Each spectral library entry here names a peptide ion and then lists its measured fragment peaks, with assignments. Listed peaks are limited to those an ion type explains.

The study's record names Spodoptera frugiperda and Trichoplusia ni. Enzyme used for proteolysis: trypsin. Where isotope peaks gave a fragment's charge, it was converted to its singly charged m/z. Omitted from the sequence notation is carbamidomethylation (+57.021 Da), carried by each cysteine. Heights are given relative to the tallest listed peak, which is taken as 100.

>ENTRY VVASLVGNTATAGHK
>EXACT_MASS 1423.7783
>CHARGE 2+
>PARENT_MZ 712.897
mz: 159.076, int: 3 (internal AS)
mz: 171.149, int: 27 (a2)
mz: 199.144, int: 32 (b2)
mz: 254.150, int: 16 (internal ASL-H2O)
mz: 270.180, int: 9 (b3)
mz: 272.161, int: 5 (internal ASL)
mz: 339.203, int: 17 (b4-H2O)
mz: 357.216, int: 15 (b4)
mz: 371.230, int: 15 (internal VASL)
mz: 412.236, int: 5 (y4)
mz: 442.304, int: 6 (a5)
mz: 452.285, int: 14 (b5-H2O)
mz: 470.298, int: 17 (b5)
mz: 513.278, int: 7 (y5)
mz: 685.360, int: 5 (y7)
mz: 838.419, int: 5 (y9-H2O)
mz: 839.408, int: 5 (y9-NH3)
mz: 856.432, int: 100 (y9)
mz: 938.475, int: 5 (y10-NH3)
mz: 955.494, int: 96 (y10)
mz: 1068.578, int: 7 (y11)
mz: 1155.611, int: 21 (y12)
mz: 1226.642, int: 52 (y13)
//
Match probability: 0.99

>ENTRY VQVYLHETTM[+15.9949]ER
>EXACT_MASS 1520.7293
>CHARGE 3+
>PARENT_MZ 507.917
mz: 136.076, int: 23 (immonium Y)
mz: 175.119, int: 6 (y1)
mz: 211.108, int: 8 (b2-NH3)
mz: 228.135, int: 35 (b2)
mz: 263.138, int: 18 (internal VY)
mz: 310.175, int: 11 (b3-NH3)
mz: 451.194, int: 7 (y3)
mz: 516.742, int: 22 (y8++)
mz: 598.266, int: 8 (y9++)
mz: 653.297, int: 12 (y5)
mz: 703.326, int: 24 (y11-NH3++)
mz: 711.835, int: 8 (y11++)
mz: 718.341, int: 12 (y6-CH4SO)
mz: 782.335, int: 35 (y6)
mz: 855.399, int: 18 (y7-CH4SO)
mz: 919.396, int: 100 (y7)
mz: 1032.471, int: 10 (y8)
mz: 1294.607, int: 34 (y10)
//
Match probability: 0.99